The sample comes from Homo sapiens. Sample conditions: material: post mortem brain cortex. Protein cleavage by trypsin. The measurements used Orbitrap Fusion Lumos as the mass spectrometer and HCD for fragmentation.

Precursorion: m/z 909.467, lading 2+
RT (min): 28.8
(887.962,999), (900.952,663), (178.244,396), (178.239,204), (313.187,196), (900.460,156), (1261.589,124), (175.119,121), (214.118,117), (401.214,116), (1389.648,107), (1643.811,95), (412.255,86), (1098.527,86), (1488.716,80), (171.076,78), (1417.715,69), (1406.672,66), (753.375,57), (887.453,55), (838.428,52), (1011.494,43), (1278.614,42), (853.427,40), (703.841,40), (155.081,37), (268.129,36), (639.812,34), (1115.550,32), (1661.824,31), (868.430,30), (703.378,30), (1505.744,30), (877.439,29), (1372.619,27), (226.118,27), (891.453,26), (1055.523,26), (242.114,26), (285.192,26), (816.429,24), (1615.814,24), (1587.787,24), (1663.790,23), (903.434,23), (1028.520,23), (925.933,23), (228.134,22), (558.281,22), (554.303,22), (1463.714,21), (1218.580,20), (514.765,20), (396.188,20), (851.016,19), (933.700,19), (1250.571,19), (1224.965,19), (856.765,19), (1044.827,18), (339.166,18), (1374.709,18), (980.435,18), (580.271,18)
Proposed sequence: (carb)-VAVVQYSGTGQQRPER
Certainty: 80%
Alternatives: none of these (confidence 20%)
Precursor neutral mass: 1816.919 Da
Explained peaks:
- 175.119: y1
- 214.118: b2
- 228.134: int VQ
- 285.192: a3
- 313.187: b3
- 401.214: y3
- 412.255: b4
- 514.765: y9(2+)
- 558.281: y10(2+)
- 639.812: y11(2+)
- 703.378: b6
- 703.841: y12(2+)
- 753.375: y13(2+)
- 838.428: y15(2+)
- 853.427: y7-NH3
- 900.460: prec-H2O(2+)
- 900.952: prec-NH3(2+)
- 1011.494: y9-NH3
- 1028.520: y9
- 1098.527: y10-NH3
- 1115.550: y10
- 1261.589: y11-NH3
- 1278.614: y11
- 1389.648: y12-NH3
- 1406.672: y12
- 1417.715: b13
- 1488.716: y13-NH3
- 1505.744: y13
- 1587.787: y14-NH3
- 1615.814: a15
- 1643.811: b15